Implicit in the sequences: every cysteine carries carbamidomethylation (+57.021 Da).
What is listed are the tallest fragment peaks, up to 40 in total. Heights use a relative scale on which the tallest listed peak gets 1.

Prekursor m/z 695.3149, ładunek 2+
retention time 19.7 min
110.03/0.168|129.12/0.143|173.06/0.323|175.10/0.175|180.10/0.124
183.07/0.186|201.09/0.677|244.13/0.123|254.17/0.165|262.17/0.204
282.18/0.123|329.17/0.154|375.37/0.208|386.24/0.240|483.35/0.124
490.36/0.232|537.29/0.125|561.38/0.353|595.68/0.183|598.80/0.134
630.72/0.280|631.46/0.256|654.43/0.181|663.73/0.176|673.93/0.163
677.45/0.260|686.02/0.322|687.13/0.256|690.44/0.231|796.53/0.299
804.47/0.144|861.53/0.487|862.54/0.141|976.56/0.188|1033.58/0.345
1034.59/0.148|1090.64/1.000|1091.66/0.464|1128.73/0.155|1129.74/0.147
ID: EAVGGDGNEADISR, 0.99
Formula: C54H88N18O25; Intensity explained: 65%; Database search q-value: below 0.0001; Species: Toxoplasma gondii; Measured neutral mass: 1388.615 Da
Fragment assignments: 173.06 [a2]; 175.10 [y1]; 183.07 [b2-H2O]; 201.09 [b2]; 262.17 [y2]; 282.18 [b3-H2O]; 375.37 [y3]; 386.24 [a5]; 490.36 [y4]; 561.38 [y5]; 595.68 [y12 2+]; 686.02 [precursor-H2O 2+]; 690.44 [y6]; 804.47 [y7]; 861.53 [y8]; 862.54 [y8 M+1]; 976.56 [y9]; 1033.58 [y10]; 1034.59 [y10 M+1]; 1090.64 [y11]; 1091.66 [y11 M+1]

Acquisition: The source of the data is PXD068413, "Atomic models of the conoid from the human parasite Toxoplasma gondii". Sample from Toxoplasma gondii. The proteins underwent trypsin digestion. Note that the instrument was Orbitrap Eclipse. MS2 resolution: low (0.5 m/z tolerance).